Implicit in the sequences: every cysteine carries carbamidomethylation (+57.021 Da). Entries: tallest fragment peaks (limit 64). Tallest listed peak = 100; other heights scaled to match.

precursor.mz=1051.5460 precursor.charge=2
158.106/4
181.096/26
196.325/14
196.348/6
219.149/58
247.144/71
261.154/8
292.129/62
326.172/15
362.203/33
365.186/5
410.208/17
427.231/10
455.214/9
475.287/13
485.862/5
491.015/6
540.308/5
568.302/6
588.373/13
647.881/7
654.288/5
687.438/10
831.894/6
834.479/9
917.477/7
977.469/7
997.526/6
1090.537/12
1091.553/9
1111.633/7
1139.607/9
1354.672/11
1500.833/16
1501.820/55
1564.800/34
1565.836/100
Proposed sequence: FVYQPLDELYM[Oxidation]VLITNK
Estimated probability: 99%
Competing matches: none close
PTMs: oxidation on M11
Calculated mass: 2101.0806 Da
Error: -1.5 ppm
Explained intensity: 55%
Protein's organism: Sordaria macrospora
Order not shown by the fragments: F1-V2, P5-L6, D7-L9, N16-K17
Assigned peaks: [(219.149, "a2"), (247.144, "b2"), (261.154, "y2"), (292.129, "internal YQ"), (326.172, "internal PLD"), (362.203, "y3"), (410.208, "b3"), (455.214, "internal PLDE"), (475.287, "y4"), (588.373, "y5"), (687.438, "y6"), (834.479, "y7"), (997.526, "y8"), (1354.672, "y11"), (1500.833, "y13-CH4SO"), (1564.800, "y13")]

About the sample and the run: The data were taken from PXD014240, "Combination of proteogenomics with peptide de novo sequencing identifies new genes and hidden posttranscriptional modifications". The sample under study is from Sordaria macrospora. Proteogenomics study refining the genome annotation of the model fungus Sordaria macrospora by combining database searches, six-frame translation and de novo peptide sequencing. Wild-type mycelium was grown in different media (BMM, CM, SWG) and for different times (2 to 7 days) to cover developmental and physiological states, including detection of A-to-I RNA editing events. Conditions of this sample: strain: R19027 (wild type); genotype: wild type; genome: PRJNA391581; material: mycelium; time: 7 days; medium: BMM liquid medium; method: trypsin digestion, pH 8. Proteins were cut into peptides with trypsin.